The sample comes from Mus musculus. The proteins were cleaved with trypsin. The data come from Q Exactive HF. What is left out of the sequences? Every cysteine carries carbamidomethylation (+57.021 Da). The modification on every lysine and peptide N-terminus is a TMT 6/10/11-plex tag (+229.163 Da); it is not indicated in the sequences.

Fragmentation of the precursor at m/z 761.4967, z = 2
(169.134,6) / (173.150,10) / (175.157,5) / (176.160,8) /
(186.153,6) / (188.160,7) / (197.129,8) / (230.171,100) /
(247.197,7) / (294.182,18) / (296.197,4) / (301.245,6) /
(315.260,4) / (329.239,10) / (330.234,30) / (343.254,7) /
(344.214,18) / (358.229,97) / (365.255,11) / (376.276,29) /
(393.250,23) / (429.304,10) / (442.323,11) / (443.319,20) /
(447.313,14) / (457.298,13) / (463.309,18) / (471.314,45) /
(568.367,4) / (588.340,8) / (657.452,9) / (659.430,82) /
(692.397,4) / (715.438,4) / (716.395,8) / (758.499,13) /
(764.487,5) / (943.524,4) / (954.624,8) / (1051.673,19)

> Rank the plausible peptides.
QLPPVVPVSK
Confidence in the match: 99%
Close rivals: none

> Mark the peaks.
PV-CO internal (169.134) | PV internal (197.129) | intact tag (230.171) | PPV internal (294.182) | PVV internal (296.197) | a1 (330.234) | b1 (358.229) | y1 (376.276) | PPVV internal (393.250) | a2 (443.319) | y2 (463.309) | b2 (471.314) | b3 (568.367) | y4 (659.430) | y5 (758.499) | b5 (764.487) | y7 (954.624) | y8 (1051.673)